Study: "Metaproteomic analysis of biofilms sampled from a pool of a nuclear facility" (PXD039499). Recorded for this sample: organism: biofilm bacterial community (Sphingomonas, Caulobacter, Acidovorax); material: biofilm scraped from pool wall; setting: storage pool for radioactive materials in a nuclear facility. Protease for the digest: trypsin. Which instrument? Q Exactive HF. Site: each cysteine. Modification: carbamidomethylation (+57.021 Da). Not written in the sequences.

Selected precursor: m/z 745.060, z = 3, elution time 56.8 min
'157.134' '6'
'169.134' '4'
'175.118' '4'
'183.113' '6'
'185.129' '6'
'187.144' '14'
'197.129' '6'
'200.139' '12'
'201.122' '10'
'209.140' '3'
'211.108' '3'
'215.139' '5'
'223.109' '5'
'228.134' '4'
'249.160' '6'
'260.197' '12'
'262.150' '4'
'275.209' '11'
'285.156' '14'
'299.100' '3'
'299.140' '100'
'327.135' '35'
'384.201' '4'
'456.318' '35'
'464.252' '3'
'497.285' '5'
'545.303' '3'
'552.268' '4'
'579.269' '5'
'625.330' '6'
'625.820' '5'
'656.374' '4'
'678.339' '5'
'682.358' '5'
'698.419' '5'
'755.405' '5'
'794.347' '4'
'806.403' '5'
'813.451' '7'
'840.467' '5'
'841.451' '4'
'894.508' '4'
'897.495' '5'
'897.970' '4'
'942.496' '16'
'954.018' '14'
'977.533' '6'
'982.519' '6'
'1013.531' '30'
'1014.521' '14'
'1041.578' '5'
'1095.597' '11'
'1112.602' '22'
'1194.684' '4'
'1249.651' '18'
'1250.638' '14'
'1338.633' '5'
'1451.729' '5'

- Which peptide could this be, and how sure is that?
  YYLNGIFLHVAEDNGAPVLK
Est. probability: 99%

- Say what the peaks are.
  PV-CO internal 169.134 | PV internal 197.129 | LN-CO internal 200.139 | LN internal 228.134 | y2 260.197 | LNG internal 285.156 | a2 299.140 | b2 327.135 | y4 456.318 | FLHV internal 497.285 | y12 2+ 625.330 | y7 698.419 | y14 2+ 755.405 | y8 813.451 | y16 2+ 840.467 | y17 2+ 897.495 | y9 942.496 | y18 2+ 954.018 | y10 1013.531 | y11 1112.602 | y12 1249.651